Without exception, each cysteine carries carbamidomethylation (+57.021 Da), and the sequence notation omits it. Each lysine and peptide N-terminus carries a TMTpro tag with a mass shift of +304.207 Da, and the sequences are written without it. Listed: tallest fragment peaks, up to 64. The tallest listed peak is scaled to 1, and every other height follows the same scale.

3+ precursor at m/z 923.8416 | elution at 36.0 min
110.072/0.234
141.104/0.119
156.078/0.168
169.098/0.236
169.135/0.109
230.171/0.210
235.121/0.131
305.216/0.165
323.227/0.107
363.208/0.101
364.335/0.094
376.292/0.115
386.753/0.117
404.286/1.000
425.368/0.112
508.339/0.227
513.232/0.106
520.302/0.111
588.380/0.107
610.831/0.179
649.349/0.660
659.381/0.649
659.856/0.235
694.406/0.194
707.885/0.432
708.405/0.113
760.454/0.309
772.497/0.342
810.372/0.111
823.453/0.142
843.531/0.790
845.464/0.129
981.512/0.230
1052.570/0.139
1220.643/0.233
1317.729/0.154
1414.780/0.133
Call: VPSALAPASQEPPPAASAEADGK (prob. 90%)
Calculated mass: 2768.4842 Da
Intensity explained: 58%
Bonds covered: 12 of 22
From protein: Dynamin-1-like protein (Dnm1l, Q8K1M6)
Protein positions: 536-558
Organism: Mus musculus
Residues the ladder does not order: P2-S3, A4-L5, P7-E11, P14-A15, S17-A18, A20-D21, G22-K23
Interpreted peaks:
y2: 508.339
y4: 694.406
y5: 823.453
y7: 981.512
y8: 1052.570
y10: 1220.643
y10++: 610.831
y11: 1317.729
y12: 1414.780
y12++: 707.885
b1: 404.286
b3: 588.380
b5: 772.497
b6: 843.531
a1: 376.292
internal-AP-CO: 141.104
internal-AP: 169.098
internal-PASQE: 513.232
cleaved tag: 305.216

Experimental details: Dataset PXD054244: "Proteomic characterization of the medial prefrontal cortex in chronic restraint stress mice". The sample was sourced from Mus musculus. The sample: material: medial prefrontal cortex. Peptides were generated by digestion with trypsin. MS instrument: Orbitrap Fusion Lumos.